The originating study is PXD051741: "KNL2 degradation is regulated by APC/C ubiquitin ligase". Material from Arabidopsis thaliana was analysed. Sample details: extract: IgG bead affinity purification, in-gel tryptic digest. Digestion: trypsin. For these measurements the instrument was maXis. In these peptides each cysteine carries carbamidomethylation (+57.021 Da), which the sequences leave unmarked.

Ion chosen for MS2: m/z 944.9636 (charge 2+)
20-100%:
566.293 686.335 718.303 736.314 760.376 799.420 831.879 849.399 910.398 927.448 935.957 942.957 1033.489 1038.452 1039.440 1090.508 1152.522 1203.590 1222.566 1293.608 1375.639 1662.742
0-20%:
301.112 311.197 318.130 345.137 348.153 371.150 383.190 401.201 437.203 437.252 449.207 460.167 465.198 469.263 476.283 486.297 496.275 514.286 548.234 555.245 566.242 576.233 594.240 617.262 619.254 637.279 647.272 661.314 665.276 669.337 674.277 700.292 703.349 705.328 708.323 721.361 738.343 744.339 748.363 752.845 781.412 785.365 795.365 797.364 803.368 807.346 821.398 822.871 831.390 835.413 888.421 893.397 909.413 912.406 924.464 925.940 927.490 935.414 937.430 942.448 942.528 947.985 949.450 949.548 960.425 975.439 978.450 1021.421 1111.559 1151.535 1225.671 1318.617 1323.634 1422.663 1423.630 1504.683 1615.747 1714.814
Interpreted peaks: y15^2+ 831.879; y9 1090.508; precursor-H2O^2+ 935.957; b7 686.335; y10 1203.590; y12 1375.639; y6 760.376; y8 1033.489; y15 1662.742; y4 566.293; b8 799.420; y3 437.252; y13 1504.683; y16^2+ 888.421; y14^2+ 803.368; b5 514.286; b8-H2O 781.412; b16 1714.814; y11 1318.617; y5 703.349; b5-H2O 496.275; y13^2+ 752.845; b15 1615.747; b13 1323.634; internal IGTE 401.201; y15-H2O^2+ 822.871
Match: LIGTEGDIGSWGHEYVR [high]
Formula: C84H125N23O27 | Calculated monoisotopic mass: 1887.9115 Da | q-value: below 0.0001 | Measured neutral mass: 1887.913 Da | Residues whose order the peaks leave open: S10-W11